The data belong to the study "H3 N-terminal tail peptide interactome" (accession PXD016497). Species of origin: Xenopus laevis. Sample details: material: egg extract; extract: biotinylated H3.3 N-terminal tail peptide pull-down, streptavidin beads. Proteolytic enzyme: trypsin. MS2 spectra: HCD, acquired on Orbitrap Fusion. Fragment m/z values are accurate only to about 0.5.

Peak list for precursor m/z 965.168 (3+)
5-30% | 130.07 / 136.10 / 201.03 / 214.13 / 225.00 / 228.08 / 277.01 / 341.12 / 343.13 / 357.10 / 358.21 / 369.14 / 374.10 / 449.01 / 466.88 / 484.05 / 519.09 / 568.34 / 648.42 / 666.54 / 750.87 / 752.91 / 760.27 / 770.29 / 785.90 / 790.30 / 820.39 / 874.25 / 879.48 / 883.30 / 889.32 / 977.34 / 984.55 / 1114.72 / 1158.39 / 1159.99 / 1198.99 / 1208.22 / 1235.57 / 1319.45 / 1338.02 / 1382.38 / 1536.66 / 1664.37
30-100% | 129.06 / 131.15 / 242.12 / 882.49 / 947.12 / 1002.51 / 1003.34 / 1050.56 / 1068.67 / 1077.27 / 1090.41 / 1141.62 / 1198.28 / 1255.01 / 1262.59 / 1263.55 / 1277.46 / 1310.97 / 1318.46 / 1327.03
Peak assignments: 374.10 y3, 874.25 y7, 1002.51 y8, 1536.66 y12, 882.49 y14++, 947.12 y15++, 1003.34 y16++, 1077.27 y17++, 1141.62 y18++, 1198.28 y19++, 1262.59 y20++, 1327.03 y21++, 242.12 b2, 129.06 y1-H2O, 357.10 y3-NH3, 225.00 b2-NH3, 214.13 a2, 984.55 y8-H2O or b8-NH3, 136.10 imm. Y
Assignment: LQQELEFLEVQEEYIKDEQKNLK - 99%
Formula: C129H205N31O44; Theoretical neutral mass: 2892.4757 Da; Bonds covered: 12 of 22; Order not fixed by the main ion series: L1-Q2, V10-Q11, E12-I15, D17-K20, N21-K23